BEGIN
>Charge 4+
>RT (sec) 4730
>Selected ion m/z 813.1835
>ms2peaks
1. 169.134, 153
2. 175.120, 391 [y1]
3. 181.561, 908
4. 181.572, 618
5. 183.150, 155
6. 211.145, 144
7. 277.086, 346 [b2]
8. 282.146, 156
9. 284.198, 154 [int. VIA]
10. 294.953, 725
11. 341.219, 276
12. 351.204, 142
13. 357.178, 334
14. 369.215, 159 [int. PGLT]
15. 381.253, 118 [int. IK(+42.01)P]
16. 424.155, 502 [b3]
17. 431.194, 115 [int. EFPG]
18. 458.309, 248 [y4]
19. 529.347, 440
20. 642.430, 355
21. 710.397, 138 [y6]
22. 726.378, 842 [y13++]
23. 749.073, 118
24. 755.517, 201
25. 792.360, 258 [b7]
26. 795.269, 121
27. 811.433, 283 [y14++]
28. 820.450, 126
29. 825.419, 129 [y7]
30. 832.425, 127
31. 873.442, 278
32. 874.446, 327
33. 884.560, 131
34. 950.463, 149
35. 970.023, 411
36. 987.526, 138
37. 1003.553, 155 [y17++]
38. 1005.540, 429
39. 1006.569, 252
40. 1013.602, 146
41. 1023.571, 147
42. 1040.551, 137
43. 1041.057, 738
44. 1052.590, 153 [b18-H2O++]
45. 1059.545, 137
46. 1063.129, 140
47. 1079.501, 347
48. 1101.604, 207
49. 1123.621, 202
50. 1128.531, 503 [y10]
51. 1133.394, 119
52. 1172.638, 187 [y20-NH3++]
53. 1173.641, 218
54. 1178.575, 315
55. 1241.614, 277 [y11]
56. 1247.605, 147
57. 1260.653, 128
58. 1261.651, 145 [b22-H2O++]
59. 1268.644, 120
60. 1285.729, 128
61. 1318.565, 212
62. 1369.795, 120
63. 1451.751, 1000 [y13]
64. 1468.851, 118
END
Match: M(+15.99)EFPGLTPVQQK(+42.01)TIK(+42.01)PILSSEDHDVIAR
Reliability: 0.35
Neutral mass: 3248.705 Da

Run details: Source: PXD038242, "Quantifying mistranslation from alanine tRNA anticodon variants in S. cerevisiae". Sample from Saccharomyces cerevisiae. Sample conditions: material: cells; medium: medium lacking leucine and uracil. The protease here was trypsin. These are HCD spectra acquired on Orbitrap Eclipse.